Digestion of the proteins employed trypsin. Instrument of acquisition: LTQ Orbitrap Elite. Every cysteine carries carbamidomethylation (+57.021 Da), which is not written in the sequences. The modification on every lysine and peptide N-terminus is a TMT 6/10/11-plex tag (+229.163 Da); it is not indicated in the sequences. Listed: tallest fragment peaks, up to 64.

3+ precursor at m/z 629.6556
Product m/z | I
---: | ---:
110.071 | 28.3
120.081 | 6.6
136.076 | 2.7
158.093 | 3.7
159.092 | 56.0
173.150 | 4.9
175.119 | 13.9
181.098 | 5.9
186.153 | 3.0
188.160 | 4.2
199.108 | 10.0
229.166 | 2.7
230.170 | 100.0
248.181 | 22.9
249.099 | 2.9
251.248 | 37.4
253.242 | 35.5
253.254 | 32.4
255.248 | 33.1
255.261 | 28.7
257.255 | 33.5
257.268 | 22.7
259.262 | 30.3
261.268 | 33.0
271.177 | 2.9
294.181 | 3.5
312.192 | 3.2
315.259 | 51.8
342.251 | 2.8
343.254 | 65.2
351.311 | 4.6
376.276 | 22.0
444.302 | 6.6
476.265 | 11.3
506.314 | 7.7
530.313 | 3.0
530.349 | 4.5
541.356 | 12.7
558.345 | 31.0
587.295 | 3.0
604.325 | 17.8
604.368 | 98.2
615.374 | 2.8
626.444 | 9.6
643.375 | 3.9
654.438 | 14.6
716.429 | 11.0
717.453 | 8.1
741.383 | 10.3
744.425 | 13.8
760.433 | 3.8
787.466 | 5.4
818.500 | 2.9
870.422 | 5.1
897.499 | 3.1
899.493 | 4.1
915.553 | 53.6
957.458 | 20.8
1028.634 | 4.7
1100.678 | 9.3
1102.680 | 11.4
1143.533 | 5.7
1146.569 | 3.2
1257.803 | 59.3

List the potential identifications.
{"ITNWWSEHQGMLR": "high"}

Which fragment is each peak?
230.17 = intact tag, 343.25 = b1+, 159.09 = imm W, 315.26 = a1+, 558.35 = b3+, 110.07 = imm H, 957.46 = y8+, 604.33 = y5+, 175.12 = y1+, 744.43 = b4+, 476.27 = y4+, 716.43 = a4+, 741.38 = y6+, 444.30 = b2+, 1143.53 = y9+, 870.42 = y7+, 530.35 = a3+, 158.09 = y1-NH3+, 1146.57 = b7+, 587.30 = y5-NH3+, 271.18 = y2-NH3+

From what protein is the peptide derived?
Radixin (MGAL_10B004859, A0A8B6D723), residues 185 to 197.

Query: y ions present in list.
y1, y4, y5, y6, y7, y8 and y9.